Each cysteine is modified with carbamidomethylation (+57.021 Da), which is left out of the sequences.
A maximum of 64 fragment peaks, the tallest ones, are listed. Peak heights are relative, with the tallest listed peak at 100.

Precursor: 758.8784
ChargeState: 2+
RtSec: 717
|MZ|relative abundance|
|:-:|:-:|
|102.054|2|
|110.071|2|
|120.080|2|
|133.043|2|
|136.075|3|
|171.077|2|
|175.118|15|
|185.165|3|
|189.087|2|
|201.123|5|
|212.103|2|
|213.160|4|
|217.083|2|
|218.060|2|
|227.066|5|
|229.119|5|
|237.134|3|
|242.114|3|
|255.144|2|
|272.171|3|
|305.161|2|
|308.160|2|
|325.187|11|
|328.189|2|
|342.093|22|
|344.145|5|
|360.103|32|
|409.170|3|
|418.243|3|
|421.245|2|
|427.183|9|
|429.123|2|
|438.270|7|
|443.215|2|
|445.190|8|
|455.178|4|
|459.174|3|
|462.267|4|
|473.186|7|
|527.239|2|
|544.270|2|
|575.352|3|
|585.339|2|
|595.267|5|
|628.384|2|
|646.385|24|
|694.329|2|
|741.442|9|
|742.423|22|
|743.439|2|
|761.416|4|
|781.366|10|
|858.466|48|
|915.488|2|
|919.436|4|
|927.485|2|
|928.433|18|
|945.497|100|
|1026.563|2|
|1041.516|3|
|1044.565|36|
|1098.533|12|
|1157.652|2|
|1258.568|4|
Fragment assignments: [(175.118, "y1"), (462.267, "y4"), (575.352, "y5"), (646.385, "y6"), (761.416, "y7"), (858.466, "y8"), (945.497, "y9"), (1044.565, "y10"), (1157.652, "y11"), (360.103, "b3"), (473.186, "b4"), (628.384, "y6-H2O"), (927.485, "y9-H2O"), (1026.563, "y10-H2O"), (227.066, "b2-H2O"), (342.093, "b3-H2O"), (455.178, "b4-H2O"), (102.054, "a1"), (217.083, "a2"), (445.190, "a4"), (171.077, "int ST-H2O"), (185.165, "int LV-CO"), (189.087, "int ST"), (201.123, "int LS"), (213.160, "int LV"), (229.119, "int DL"), (328.189, "int DLV"), (344.145, "int DDL"), (443.215, "int DDLV")]
Candidate: EDDLVSPDALSTVR
Estimated confidence: confident
PTMs: none
Elemental formula: C63H105N17O26
Mass error: +0.4 ppm
Explained intensity: 68%
Bond coverage: 9 of 13
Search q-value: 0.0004
Precursor neutral mass: 1515.742 Da

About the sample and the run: Enzymatic digestion was performed using trypsin. Instrument = Orbitrap Fusion Lumos.